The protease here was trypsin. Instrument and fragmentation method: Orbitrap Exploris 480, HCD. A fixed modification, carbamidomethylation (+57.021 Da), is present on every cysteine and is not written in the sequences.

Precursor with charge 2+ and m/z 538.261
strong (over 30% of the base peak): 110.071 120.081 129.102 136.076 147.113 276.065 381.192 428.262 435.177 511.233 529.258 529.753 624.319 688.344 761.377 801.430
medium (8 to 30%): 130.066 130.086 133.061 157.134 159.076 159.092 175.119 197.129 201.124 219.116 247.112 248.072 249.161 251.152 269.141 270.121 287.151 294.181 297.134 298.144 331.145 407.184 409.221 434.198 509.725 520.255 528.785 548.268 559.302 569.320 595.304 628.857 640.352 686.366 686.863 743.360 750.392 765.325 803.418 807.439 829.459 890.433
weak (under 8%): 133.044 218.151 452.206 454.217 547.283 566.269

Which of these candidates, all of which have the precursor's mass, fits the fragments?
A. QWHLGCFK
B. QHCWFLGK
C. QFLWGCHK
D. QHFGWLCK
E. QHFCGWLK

Option A.

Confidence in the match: firm, 99%
Fragment assignments: 110.07 [immonium H], 120.08 [immonium F], 129.10 [y1-H2O], 130.09 [y1-NH3], 133.04 [immonium C(cam)], 147.11 [y1], 159.09 [immonium W], 251.15 [HL internal], 287.15 [a2], 294.18 [y2], 297.13 [b2-H2O], 331.15 [LGC internal], 381.19 [y6²⁺], 434.20 [b3-H2O], 435.18 [b3-NH3], 452.21 [b3], 454.22 [y3], 511.23 [y4], 529.26 [prec-H2O²⁺], 529.75 [prec-NH3²⁺], 547.28 [b4-H2O], 548.27 [b4-NH3], 624.32 [y5], 761.38 [y6]